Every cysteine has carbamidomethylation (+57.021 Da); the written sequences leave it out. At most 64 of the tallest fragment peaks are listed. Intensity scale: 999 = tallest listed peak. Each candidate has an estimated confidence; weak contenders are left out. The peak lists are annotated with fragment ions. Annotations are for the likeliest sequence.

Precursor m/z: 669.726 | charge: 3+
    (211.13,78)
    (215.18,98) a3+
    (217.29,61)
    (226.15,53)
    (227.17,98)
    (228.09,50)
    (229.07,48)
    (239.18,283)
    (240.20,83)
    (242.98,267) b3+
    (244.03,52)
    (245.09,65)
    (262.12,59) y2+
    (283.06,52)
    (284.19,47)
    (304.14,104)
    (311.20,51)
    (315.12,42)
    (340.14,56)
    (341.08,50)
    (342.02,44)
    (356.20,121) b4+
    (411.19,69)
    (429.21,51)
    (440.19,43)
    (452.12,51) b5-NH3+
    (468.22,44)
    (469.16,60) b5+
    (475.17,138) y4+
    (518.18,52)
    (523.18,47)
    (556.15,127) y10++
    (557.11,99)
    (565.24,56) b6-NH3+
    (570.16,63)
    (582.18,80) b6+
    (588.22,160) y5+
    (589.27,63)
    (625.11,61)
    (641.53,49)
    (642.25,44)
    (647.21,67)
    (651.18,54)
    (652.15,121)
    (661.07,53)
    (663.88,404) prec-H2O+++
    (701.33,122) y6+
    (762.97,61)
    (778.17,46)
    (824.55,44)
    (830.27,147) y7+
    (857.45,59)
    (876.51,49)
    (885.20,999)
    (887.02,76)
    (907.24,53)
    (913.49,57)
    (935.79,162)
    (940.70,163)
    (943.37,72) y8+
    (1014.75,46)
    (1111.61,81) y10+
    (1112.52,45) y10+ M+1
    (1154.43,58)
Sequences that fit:
1. NGAIILLNSPALELLNVSR, very high
Mods: none
Share of listed intensity explained: 33%
Bond coverage: 11 of 18
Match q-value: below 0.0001
Source protein: Sensor histidine kinase WalK (walK, Q45614)
Precursor neutral mass: 2006.156 Da
Residues the ladder does not order: N1-A3, L7-S9, P10-A11, N16-V17, S18-R19

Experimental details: The analysed material came from Bacillus subtilis subsp. subtilis NCIB 3610 = ATCC 6051 = DSM 10. Experimental condition: strain: NCIB 3610; material: pellicle biofilm cells; time: 28 h. Proteolysis was carried out with trypsin. The fragmentation method was HCD. Fragments were measured at unit resolution, so match them within 0.5 m/z.